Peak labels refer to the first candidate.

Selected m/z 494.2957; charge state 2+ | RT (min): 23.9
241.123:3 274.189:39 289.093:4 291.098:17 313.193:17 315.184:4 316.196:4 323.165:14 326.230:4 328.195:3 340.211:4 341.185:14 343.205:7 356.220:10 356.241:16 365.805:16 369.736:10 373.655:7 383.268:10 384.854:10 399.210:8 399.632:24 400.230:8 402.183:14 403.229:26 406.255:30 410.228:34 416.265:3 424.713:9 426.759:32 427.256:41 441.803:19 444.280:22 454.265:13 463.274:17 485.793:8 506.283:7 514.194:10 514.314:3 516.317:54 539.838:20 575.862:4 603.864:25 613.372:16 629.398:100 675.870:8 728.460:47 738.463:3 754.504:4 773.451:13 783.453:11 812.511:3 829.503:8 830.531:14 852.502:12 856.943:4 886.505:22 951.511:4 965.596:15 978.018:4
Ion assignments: y2 at 274.189 | y3 at 403.229 | y4 at 516.317 | y5 at 629.398 | y6 at 728.460 | y7 at 829.503 | y6-NH3(2+) at 356.220 | y7-H2O(2+) at 406.255 | b4-H2O at 341.185 | b5-H2O at 454.265
Proposed sequence: TGTVLLEVR
Reliability: very strong, 99%
Lower-ranked matches: -

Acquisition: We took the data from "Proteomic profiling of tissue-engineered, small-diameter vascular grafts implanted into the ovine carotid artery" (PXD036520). The sample originates from Ovis aries. Cleavage enzyme: trypsin. MS instrument: timsTOF Pro.